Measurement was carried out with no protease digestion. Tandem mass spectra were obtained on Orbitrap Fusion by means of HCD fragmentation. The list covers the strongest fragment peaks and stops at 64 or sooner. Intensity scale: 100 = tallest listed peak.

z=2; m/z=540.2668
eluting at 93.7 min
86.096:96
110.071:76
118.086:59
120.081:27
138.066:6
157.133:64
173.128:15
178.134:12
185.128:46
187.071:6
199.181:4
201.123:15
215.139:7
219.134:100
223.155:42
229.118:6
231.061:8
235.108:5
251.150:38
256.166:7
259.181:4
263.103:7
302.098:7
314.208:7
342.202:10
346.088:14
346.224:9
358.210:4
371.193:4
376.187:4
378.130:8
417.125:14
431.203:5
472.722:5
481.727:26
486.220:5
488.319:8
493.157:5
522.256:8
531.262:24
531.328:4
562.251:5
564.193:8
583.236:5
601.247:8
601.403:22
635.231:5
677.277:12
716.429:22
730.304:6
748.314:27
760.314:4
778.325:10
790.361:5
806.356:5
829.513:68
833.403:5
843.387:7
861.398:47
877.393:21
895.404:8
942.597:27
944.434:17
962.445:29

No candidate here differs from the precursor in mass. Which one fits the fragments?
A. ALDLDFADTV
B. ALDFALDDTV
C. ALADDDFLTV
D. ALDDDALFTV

C - ALADDDFLTV. Matching the b and y ions to the spectrum gives 6 for A, 6 for B, 11 for C and 7 for D.

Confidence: 99%
Fragment ions: 219.134 (y2+); 86.096 (imm L/I); 157.133 (a2+); 118.086 (y1+); 861.398 (b8+); 185.128 (b2+); 962.445 (b9+); 748.314 (b7+); 120.081 (imm F); 531.262 (precursor-H2O++); 877.393 (y8-H2O+); 944.434 (b9-H2O+); 201.123 (y2-H2O+); 346.088 (int DDD); 417.125 (int ADDD); 601.247 (b6+); 895.404 (y8+); 378.130 (int DDF); 231.061 (int DD); 302.098 (int ADD); 256.166 (b3+); 843.387 (b8-H2O+); 314.208 (y3-H2O+); 215.139 (int LT); 263.103 (int DF); 187.071 (int AD); 730.304 (b7-H2O+); 806.356 (y7-H2O+); 583.236 (b6-H2O+); 493.157 (int DDDF); 833.403 (a8+); 486.220 (b5+); 235.108 (int DF-CO); 376.187 (int DFL); 371.193 (b4+)